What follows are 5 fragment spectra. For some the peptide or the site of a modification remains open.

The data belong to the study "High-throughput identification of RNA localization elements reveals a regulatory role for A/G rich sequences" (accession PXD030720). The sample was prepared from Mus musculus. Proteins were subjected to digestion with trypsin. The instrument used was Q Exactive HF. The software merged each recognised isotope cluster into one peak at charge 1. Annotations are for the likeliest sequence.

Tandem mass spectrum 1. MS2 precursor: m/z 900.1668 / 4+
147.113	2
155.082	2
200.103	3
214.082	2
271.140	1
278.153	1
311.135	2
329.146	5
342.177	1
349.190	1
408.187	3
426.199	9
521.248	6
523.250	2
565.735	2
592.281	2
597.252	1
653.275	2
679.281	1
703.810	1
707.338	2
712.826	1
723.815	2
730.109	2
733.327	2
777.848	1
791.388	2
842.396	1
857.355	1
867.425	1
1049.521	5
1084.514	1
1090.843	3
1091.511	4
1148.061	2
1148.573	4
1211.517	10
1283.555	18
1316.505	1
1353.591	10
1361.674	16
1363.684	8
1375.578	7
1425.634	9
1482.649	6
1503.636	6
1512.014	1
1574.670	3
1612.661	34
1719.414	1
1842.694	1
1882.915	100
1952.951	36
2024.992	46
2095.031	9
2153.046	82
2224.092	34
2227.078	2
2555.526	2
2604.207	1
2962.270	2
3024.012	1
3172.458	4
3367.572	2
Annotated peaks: {"y1 +K": 147.113, "y2 +M": 278.153, "y3 +A": 349.190, "y14": 1361.674, "y20": 1952.951, "y22 +AA": 2095.031, "y35": 3172.458, "y37 4+ +PP": 842.396, "b4": 329.146, "b5 +P": 426.199, "b6 +P": 523.250, "b8 +PS": 707.338, "b16": 1375.578, "b18 +AG": 1503.636, "b19 +A": 1574.670, "b3-H2O": 214.082, "b4-H2O": 311.135, "b5-H2O": 408.187, "int AAG": 200.103, "int AAAG": 271.140, "int PASQH": 521.248}
Rank 1: SSGPPPPSGSSGSEAAAGAAAPASQHPATGTGAVQTEAMK with a sodium ion in place of a proton (+21.982 Da); the site is not settled, about even

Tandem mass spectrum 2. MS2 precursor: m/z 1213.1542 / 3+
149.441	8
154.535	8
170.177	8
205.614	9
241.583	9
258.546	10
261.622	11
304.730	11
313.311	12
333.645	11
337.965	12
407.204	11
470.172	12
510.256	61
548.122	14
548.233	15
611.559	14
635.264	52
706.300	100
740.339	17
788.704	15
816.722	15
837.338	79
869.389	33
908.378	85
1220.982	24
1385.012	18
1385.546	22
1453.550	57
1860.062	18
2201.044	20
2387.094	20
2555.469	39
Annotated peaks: {"y4": 548.233, "y5 +S": 635.264, "y6 +A": 706.300, "y7 +M": 837.338, "y8 +A": 908.378, "y12": 1453.550, "b7": 740.339, "b8 +E": 869.389, "int PPSVE": 510.256}
Rank 1: EETPPSVEPEEEEDTEDAGLDDWEAMASDEER via the M+1 peak, highly likely
Formula: C148H218N36O69S
Explained intensity: 59%

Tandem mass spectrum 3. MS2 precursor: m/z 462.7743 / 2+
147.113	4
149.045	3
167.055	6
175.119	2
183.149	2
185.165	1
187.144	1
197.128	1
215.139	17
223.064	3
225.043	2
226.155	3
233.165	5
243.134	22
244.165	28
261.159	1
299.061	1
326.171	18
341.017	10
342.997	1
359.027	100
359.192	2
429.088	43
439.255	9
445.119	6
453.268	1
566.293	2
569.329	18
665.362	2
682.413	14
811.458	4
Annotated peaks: {"y1 +K": 147.113, "y2 +P": 244.165, "y3 +D": 359.192, "y5 +PI": 569.329, "y6 +L": 682.413, "y7 +E": 811.458, "b2 +IE": 243.134, "b4 +LP": 453.268, "y2-H2O": 226.155, "a2": 215.139, "int PID": 326.171, "int LPID": 439.255}
Rank 1: IELPIDPK, almost certain
Formula: C43H73N9O13
Precursor error: +1.4 ppm
Explained intensity: 42%

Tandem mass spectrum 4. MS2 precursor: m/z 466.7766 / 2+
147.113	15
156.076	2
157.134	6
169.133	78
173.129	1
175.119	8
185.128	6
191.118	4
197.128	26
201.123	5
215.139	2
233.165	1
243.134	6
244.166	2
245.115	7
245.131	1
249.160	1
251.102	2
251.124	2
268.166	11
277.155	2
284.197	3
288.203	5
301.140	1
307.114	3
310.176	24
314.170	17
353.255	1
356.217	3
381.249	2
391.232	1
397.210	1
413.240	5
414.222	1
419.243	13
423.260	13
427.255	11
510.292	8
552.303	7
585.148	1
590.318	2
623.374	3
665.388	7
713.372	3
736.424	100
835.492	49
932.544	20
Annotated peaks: {"y1 +K": 147.113, "y2 +Y": 310.176, "y3 +L": 423.260, "y4 +E": 552.303, "y5 +L": 665.388, "y6 +A": 736.424, "y7 +V": 835.492, "b2 +PV": 197.128, "b3 +A": 268.166, "b4 +L": 381.249, "b5 +E": 510.292, "b6 +L": 623.374, "a2": 169.133, "a4": 353.255, "precursor": 932.544, "int AL-CO": 157.134, "int AL": 185.128, "int LE-CO": 215.139, "int LE": 243.134, "int LY-CO": 249.160, "int LY": 277.155, "int VAL": 284.197, "int ALE": 314.170, "int LEL": 356.217, "int VALE": 413.240, "int ALEL": 427.255}
Rank 1: PVALELYK, almost certain
Formula: C45H73N9O12
Precursor error: +0.8 ppm
Explained intensity: 87%

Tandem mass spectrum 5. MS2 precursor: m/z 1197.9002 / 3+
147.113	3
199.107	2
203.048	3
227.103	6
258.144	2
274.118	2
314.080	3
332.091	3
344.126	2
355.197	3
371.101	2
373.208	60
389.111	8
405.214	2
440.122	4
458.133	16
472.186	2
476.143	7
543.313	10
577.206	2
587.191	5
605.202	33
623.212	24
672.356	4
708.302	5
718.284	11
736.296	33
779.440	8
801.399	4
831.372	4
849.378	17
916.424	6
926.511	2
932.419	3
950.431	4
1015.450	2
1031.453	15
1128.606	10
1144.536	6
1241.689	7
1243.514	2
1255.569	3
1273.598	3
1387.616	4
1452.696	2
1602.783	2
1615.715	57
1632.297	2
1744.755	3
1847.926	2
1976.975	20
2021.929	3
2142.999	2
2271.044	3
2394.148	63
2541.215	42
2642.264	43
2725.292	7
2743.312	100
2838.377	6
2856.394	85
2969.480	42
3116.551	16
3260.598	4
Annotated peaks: {"y1 +K": 147.113, "y3 +PE": 373.208, "y5 +GL": 543.313, "y22": 2541.215, "y23 +T": 2642.264, "y24 +T": 2743.312, "y25 +L": 2856.394, "y26 +L": 2969.480, "y27 +F": 3116.551, "y2-H2O": 258.144, "y3-H2O": 355.197, "y24-H2O": 2725.292, "y25-H2O": 2838.377, "int TP": 199.107, "int EP": 227.103}
Rank 1: C[+71.0371]GDGAFLLTTTPRPVIVEPMEQFDDEDGLPEK via the M+1 peak, highly likely